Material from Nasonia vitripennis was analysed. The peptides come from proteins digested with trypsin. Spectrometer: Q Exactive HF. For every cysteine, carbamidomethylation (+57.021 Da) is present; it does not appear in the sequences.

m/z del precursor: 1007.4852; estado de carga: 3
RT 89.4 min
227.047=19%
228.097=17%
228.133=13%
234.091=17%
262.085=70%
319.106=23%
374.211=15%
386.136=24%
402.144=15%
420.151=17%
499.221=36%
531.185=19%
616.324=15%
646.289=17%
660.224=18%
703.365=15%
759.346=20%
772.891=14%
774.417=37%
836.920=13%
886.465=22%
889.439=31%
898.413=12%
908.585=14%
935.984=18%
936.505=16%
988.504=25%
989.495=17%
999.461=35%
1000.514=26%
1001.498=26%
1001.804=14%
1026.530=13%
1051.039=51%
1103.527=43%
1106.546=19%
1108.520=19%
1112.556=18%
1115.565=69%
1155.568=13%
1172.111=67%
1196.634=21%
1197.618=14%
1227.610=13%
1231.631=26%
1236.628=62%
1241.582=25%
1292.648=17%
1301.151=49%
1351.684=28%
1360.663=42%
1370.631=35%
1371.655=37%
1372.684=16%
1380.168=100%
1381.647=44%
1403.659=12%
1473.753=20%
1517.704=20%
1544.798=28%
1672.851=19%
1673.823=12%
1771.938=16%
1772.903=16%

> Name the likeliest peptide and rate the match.
TCGTEELETEVVQAIEKDVDASLEAQR 99%

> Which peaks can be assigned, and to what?
374.211 [y3 +AQR], 703.365 [y6 +SLE], 774.417 [y7 +A], 889.439 [y8 +D], 988.504 [y9 +V], 1103.527 [y10 +D], 1231.631 [y11 +K], 616.324 [y11++], 1360.663 [y12 +E], 1473.753 [y13 +I], 1544.798 [y14 +A], 772.891 [y14++], 1672.851 [y15 +Q], 836.920 [y15++], 1771.938 [y16 +V], 886.465 [y16++], 935.984 [y17++ +V], 1000.514 [y18++ +E], 1051.039 [y19++ +T], 1115.565 [y20++ +E], 1172.111 [y21++ +L], 1236.628 [y22++ +E], 1301.151 [y23++ +E], 1351.684 [y24++ +T], 1380.168 [y25++ +G], 262.085 [b2 +TC], 319.106 [b3 +G], 420.151 [b4 +T], 1106.546 [y20-H2O++], 1227.610 [y22-H2O++], 1292.648 [y23-NH3++], 1371.655 [y25-NH3++], 402.144 [b4-H2O], 531.185 [b5-H2O], 660.224 [b6-H2O], 234.091 [a2], 1001.498 [prec-H2O+++], 1001.804 [prec-NH3+++], 228.133 [internal VQ]

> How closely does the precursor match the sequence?
By calculation the m/z is 1007.4837, which means an error of +1.5 ppm.

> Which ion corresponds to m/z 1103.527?
m/z: 1103.527 | Ion: y10 | Description: the last 10 residues (DVDASLEAQR), charge 1+